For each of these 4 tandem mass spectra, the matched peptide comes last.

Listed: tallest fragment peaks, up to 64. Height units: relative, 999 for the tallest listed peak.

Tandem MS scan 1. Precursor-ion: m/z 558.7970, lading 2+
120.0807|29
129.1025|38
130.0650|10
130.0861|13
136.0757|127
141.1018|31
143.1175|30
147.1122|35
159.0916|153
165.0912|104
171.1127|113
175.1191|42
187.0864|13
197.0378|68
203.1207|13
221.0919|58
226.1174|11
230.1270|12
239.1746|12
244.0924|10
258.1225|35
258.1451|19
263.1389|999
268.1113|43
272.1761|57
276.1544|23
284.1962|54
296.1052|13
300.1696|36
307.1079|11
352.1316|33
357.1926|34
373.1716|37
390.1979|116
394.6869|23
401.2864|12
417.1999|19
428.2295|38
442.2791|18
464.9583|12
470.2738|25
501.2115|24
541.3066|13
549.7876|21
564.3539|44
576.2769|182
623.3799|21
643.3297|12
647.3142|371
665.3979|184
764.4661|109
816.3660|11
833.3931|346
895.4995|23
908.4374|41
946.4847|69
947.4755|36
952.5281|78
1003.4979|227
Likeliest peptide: IGLWAWNEK - 99%
Formula: C54H77N13O13 | Calculated monoisotopic mass: 1115.5764 Da | Bond coverage: 8 of 8 | From protein: Tetraspanin-5 (TSPAN5, P62079) | Order not fixed by the main ion series: none
Marked peaks: y5 = 647.3142; y6 = 833.3931; y8 = 1003.4979; y4 = 576.2769; imm. W = 159.0916; y3 = 390.1979; b2 = 171.1127; y7 = 946.4847; int. LW-CO = 272.1761; b3 = 284.1962; y1-H2O = 129.1025; int. GLWA = 428.2295; y3-NH3 = 373.1716; int. LW = 300.1696; y1 = 147.1122; int. WA = 258.1225; int. GLW = 357.1926; a2 = 143.1175; b4 = 470.2738; int. AWNE = 501.2115; y2 = 276.1544; precursor-H2O²⁺ = 549.7876; y6²⁺ = 417.1999; y2-H2O = 258.1451; a4 = 442.2791; y1-NH3 = 130.0861; b5 = 541.3066; int. WA-CO = 230.1270; y6-NH3 = 816.3660; int. NE = 244.0924

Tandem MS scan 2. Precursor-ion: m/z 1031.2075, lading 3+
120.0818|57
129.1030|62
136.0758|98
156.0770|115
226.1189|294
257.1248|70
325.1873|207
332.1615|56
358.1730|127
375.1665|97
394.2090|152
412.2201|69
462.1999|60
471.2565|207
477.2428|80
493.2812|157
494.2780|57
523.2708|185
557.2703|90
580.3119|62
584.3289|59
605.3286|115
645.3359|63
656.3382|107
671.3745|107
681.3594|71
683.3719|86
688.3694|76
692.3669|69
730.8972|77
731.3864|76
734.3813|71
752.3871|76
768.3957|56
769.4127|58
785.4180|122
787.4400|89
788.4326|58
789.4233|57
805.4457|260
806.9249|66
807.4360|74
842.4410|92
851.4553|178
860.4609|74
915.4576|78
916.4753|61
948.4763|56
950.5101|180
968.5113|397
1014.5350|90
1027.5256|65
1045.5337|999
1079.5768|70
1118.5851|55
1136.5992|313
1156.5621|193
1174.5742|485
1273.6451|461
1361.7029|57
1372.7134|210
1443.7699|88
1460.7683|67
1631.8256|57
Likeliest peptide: SKLEFSIYPAPQVSTAVVEPYNSILTTH - 99%
Formula: C142H219N33O44 | Calculated monoisotopic mass: 3090.5914 Da | Bond coverage: 18 of 27 | Order not fixed by the main ion series: S1-F5, P9-A10, P11-Q12, S14-A16, S23-I24
Marked peaks: y9 = 1045.5337; y10 = 1174.5742; y11 = 1273.6451; b8 = 968.5113; b10 = 1136.5992; int. PQ = 226.1189; b7 = 805.4457; y12 = 1372.7134; int. PQV = 325.1873; y4 = 471.2565; y10-H2O = 1156.5621; y9²⁺ = 523.2708; b16-H2O²⁺ = 851.4553; int. PAPQV = 493.2812; int. PAPQ = 394.2090; y3 = 358.1730; y7 = 785.4180; y1 = 156.0770; b5 = 605.3286; y6 = 671.3745; imm. Y = 136.0758; int. PYN = 375.1665; b7-H2O = 787.4400; b13²⁺ = 730.8972; int. PYNSIL = 688.3694; b16²⁺ = 860.4609; b12²⁺ = 681.3594; y2 = 257.1248; int. PQVS = 412.2201; b6 = 692.3669; b13 = 1460.7683; y9-H2O = 1027.5256; int. PAPQVS = 580.3119; int. PYNS = 462.1999; b12 = 1361.7029; y15 = 1631.8256; imm. F = 120.0818; y7-NH3 = 768.3957; int. YPA = 332.1615; y8 = 948.4763; b10-H2O = 1118.5851

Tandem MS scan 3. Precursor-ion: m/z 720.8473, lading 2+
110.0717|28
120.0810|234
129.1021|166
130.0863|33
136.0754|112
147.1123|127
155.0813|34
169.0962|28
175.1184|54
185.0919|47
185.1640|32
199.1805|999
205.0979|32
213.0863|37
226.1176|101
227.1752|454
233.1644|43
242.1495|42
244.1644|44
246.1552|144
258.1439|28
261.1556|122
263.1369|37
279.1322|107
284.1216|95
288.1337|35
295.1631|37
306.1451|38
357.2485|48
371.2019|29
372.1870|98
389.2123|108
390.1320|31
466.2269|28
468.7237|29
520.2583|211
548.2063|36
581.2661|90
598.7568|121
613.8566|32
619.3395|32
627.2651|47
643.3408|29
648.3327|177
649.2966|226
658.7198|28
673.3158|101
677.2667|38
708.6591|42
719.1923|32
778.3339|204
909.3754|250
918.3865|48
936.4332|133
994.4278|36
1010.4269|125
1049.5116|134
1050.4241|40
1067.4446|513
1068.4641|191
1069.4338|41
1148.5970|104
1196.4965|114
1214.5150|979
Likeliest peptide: IIFGTMEEMQNK - 99%
Formula: C62H101N15O20S2 | Calculated monoisotopic mass: 1439.6789 Da | Bond coverage: 10 of 11 | From protein: Very-long-chain (3R)-3-hydroxyacyl-CoA dehydratase 3 (HACD3, Q9P035) | Order not fixed by the main ion series: none
Marked peaks: a2 = 199.1805; y10 = 1214.5150; y9 = 1067.4446; b2 = 227.1752; y7 = 909.3754; imm. F = 120.0810; y5 = 649.2966; y4 = 520.2583; y6 = 778.3339; y1-H2O = 129.1021; y1 = 147.1123; y8 = 1010.4269; y2 = 261.1556; y10-H2O²⁺ = 598.7568; y10-H2O = 1196.4965; y3 = 389.2123; y3-NH3 = 372.1870; y9-NH3 = 1050.4241; int. FGT = 306.1451; int. FGT-H2O = 288.1337; y1-NH3 = 130.0863; int. FG = 205.0979; int. MEE = 390.1320; y3-H2O = 371.2019

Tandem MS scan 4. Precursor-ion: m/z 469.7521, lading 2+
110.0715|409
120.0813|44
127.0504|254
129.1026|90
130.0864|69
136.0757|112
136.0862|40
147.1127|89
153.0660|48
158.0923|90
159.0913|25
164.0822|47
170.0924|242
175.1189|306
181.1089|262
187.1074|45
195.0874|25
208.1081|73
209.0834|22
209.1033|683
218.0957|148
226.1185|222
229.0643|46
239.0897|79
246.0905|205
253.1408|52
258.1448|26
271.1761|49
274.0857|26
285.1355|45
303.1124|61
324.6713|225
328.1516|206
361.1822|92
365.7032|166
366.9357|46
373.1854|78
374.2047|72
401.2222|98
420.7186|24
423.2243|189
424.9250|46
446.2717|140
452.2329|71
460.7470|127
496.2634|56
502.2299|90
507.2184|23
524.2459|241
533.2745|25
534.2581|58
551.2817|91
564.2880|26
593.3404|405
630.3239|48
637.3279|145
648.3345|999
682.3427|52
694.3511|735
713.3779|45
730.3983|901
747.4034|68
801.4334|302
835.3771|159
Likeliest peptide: HAHFTGLR - 99%
Formula: C42H63N15O10 | Calculated monoisotopic mass: 937.4882 Da | Bond coverage: 5 of 7 | From protein: Seipin (BSCL2, Q96G97) | Order not fixed by the main ion series: T5-L7
Marked peaks: y6 = 730.3983; b2 = 209.1033; imm. H = 110.0715; y5 = 593.3404; y1 = 175.1189; y7 = 801.4334; a2 = 181.1089; b3-H2O = 328.1516; y6²⁺ = 365.7032; y4 = 446.2717; precursor-H2O²⁺ = 460.7470; y7²⁺ = 401.2222; y1-NH3 = 158.0923; y2-NH3 = 271.1761; y6-NH3 = 713.3779; int. HF = 285.1355; imm. F = 120.0813

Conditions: The sample analysed here came from Homo sapiens. The fragments were produced by HCD.